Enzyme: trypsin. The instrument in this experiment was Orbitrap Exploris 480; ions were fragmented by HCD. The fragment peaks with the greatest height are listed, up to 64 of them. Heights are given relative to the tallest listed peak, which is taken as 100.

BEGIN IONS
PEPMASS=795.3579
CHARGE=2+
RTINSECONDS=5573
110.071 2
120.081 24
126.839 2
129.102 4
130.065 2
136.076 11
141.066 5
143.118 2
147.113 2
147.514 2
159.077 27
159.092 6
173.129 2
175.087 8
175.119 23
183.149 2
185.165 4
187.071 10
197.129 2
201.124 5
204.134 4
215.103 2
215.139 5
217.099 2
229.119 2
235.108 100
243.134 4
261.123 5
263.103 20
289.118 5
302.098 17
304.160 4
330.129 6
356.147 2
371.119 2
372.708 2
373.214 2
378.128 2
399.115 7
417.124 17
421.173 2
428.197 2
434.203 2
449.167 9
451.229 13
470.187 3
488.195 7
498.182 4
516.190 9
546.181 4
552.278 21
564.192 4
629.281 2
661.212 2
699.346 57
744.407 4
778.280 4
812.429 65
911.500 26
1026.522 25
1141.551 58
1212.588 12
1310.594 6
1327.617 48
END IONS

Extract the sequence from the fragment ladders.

Given a precursor m/z of 795.3579 and a charge of 2+, the neutral mass equals 1588.701 Da.

y ions, from the C-terminus, starting at water plus a proton (19.018):
y1 175.119: +156.101 = R
y2 304.160: +129.041 = E
y3 451.229: +147.069 = F
y4 552.278: +101.049 = T
y5 699.346: +147.068 = F
y6 812.429: +113.083 = L/I
y7 911.500: +99.071 = V
y8 1026.522: +115.022 = D
y9 1141.551: +115.029 = D
y10 1212.588: +71.037 = A
y11 1327.617: +115.029 = tentatively D
Going from the last y ion to the whole peptide (MH+): 262.09 = possibly D + F, or M + M (order not shown)

b series, N-terminal residue first, counted from a proton (1.007):
b2 263.103: +262.096 = possibly D + F, or M + M (order not shown)
b3 378.128: +115.025 = tentatively D
b4 449.167: +71.039 = A
b5 564.192: +115.025 = D
b7 778.280: +214.088 = possibly D + V (order not shown)

So far the sequence reads [gap 262.096][gap 115.025]ADDVLFTFER, with masses in place of the unread parts. Any L could be I.

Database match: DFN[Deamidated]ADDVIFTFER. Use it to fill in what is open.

262.096: DF, 262.095 by calculation
115.025: N[Deamidated], 115.027 by calculation
The whole peptide comes to 1588.705 Da, against 1588.701 measured.

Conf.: very strong, 99%
Peaks accounted for:
mz,ion
120.08,imm F
159.08,internal N[Deamidated]A-CO
175.12,y1
187.07,internal N[Deamidated]A
215.10,internal DV
235.11,a2
263.10,b2
302.10,internal N[Deamidated]AD
304.16,y2
330.13,internal DDV
378.13,b3
417.12,internal N[Deamidated]ADD
421.17,a4
434.20,y3-NH3
449.17,b4
451.23,y3
546.18,b5-H2O
552.28,y4
564.19,b5
661.21,b6-H2O
699.35,y5
778.28,b7
812.43,y6
911.50,y7
1026.52,y8
1141.55,y9
1212.59,y10
1310.59,y11-NH3
1327.62,y11